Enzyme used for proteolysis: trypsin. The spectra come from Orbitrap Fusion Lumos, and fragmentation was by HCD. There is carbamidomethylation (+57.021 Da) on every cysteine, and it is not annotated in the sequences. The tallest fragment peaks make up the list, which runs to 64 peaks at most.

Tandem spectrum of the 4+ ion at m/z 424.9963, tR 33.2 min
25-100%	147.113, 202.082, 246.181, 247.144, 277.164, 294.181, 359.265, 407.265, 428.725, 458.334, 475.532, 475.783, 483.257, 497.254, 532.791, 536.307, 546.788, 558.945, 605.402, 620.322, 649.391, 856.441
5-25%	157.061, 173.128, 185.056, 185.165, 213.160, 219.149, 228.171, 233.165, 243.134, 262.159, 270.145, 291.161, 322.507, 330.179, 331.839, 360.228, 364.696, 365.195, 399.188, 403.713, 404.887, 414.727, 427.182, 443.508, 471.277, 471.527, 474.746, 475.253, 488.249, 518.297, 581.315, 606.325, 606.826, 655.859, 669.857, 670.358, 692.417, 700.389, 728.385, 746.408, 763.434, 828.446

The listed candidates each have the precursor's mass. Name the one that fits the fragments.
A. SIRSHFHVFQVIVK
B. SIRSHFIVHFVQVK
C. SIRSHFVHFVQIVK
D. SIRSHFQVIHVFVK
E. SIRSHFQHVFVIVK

Option E. Ion types: b and y; matched: 10 for A, 6 for B, 8 for C, 8 for D and 16 for E.

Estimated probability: 99%
Interpreted peaks: 147.113 = y(1)+, 173.128 = a(2)+, 185.165 = internal VI-CO, 213.160 = internal VI, 219.149 = internal VF-CO, 228.171 = y(2)-H2O+, 246.181 = y(2)+, 247.144 = internal VF, 291.161 = b(5)++, 331.839 = b(8)+++, 359.265 = y(3)+, 360.228 = internal FVI, 364.696 = b(6)++, 365.195 = internal QHV, 428.725 = b(7)++, 458.334 = y(4)+, 488.249 = b(8)-H2O++, 497.254 = b(8)++, 546.788 = b(9)++, 581.315 = b(5)+, 605.402 = y(5)+, 620.322 = b(10)++, 669.857 = b(11)++, 670.358 = b(11)++ 13C, 700.389 = a(6)+, 728.385 = b(6)+, 828.446 = a(7)+, 856.441 = b(7)+
Probably co-isolated: SNLELFK/2 at m/z 425.74, with 202.082 = b(2)+, 294.181 = y(2)+, 407.265 = y(3)+, 536.307 = y(4)+, 649.391 = y(5)+, 763.434 = y(6)+